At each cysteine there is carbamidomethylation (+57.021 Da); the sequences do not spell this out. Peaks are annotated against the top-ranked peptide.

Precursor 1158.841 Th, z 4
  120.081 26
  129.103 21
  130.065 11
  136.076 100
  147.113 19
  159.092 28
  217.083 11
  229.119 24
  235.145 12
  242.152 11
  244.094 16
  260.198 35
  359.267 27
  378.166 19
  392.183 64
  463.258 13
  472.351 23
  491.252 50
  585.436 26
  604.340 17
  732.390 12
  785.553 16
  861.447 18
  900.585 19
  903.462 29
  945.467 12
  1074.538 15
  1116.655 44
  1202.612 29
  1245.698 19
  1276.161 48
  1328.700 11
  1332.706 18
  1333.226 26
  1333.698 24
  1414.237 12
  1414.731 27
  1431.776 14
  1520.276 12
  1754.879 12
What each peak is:
147.11 y1
260.20 y2
359.27 y3
472.35 y4
585.44 y5
785.55 y7
900.59 y8
1116.66 y10
1245.70 y11
1431.78 y12
1754.88 y14
1202.61 y20²⁺
1276.16 y21²⁺
1332.71 y22²⁺
1414.24 y23²⁺
229.12 b2
392.18 b3
491.25 b4
604.34 b5
732.39 b6
861.45 b7
1328.70 b11
903.46 b15²⁺
129.10 y1-H2O
1414.73 y12-NH3
463.26 a4
217.08 internal ES
242.15 internal LQ
244.09 internal NE
378.17 internal DYV
120.08 immonium F
136.08 immonium Y
159.09 immonium W
Rank 1: IDYVLQEKPIESFNEYLFALQSHLCYWESEDTVLLVLK
P(correct): 99%
Mods: only the fixed ones | Formula: C216H323N47O64S | Calculated monoisotopic mass: 4631.3186 Da | Bond coverage: 22 of 37 | Organism: Homo sapiens | Order not shown by the fragments: I1-D2, K8-E11, S12-E15, A19-L24, C25-Y26, S29-E30, T32-V33

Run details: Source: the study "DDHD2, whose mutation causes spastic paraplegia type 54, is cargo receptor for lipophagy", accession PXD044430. Sample origin: Homo sapiens. The sample: strain: 293T; material: cell lysate; genotype: FLAG-DDHD2 overexpression; treatment: oleic acid; extract: anti-FLAG immunoprecipitation. Proteins were subjected to digestion with trypsin. Instrument: Orbitrap Fusion Lumos; fragmentation: HCD.